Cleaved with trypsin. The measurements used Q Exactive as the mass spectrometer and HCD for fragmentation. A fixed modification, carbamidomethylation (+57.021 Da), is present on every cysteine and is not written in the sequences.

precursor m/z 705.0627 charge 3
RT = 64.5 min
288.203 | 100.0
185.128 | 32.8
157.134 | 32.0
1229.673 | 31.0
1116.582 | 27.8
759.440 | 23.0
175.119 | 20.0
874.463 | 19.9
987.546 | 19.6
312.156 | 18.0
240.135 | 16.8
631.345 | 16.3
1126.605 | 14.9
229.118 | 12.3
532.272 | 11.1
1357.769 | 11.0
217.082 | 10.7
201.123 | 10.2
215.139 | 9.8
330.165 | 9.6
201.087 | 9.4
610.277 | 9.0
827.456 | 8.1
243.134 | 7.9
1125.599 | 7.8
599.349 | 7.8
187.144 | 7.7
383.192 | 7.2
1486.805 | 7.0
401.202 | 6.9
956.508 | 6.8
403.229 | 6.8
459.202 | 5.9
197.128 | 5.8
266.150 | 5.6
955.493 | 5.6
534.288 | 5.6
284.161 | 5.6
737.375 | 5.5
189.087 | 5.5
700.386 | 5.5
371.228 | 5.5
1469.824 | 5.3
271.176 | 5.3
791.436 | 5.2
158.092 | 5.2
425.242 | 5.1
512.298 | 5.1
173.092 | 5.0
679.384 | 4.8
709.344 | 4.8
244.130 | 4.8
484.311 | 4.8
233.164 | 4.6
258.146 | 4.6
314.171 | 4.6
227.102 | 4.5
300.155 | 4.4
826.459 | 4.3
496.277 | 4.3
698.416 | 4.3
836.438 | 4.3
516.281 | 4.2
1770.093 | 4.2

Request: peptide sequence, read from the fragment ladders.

Precursor m/z 705.0627 at 3+ works out to 2112.166 Da neutral mass.

Reading the y ions from the C-terminus, with water plus a proton (19.018) as the start:
y1 175.119: +156.101 = R
y2 288.203: +113.084 = L/I
y3 403.229: +115.026 = D
y4 532.272: +129.043 = E
y5 631.345: +99.073 = V
y6 759.440: +128.095 = K
y7 874.463: +115.023 = D
y8 987.546: +113.083 = L/I
y9 1116.582: +129.036 = E
y10 1229.673: +113.091 = L/I
y11 1357.769: +128.096 = K
y12 1486.805: +129.036 = E
MH+ exceeds the last y ion by 626.37, corresponding to unidentified residues

Sequence with mass gaps: [626.37 Da]EKLELDKVEDLR. I and L are not distinguished.

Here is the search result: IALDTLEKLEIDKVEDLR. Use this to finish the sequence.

- IALDTL: calculated 626.364, observed 626.37
Whole peptide: calculated 2112.168 Da, measured 2112.166.

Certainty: 0.99
Identified fragments:
175.119	y1
288.203	y2
403.229	y3
532.272	y4
631.345	y5
759.440	y6
874.463	y7
987.546	y8
1116.582	y9
1229.673	y10
1357.769	y11
679.384	y11²⁺
1486.805	y12
185.128	b2
158.092	y1-NH3
271.176	y2-NH3
956.508	y16-NH3²⁺
496.277	b5-H2O
157.134	a2
187.144	internal TL-CO
189.087	internal DT-CO
197.128	internal TL-H2O
201.123	internal LD-CO
215.139	internal TL
217.082	internal DT
229.118	internal LD
240.135	internal EK-H2O
243.134	internal LE
244.130	internal DK
258.146	internal EK
300.155	internal ALD
312.156	internal LDT-H2O
330.165	internal LDT
371.228	internal LEK
401.202	internal ALDT
484.311	internal LEKL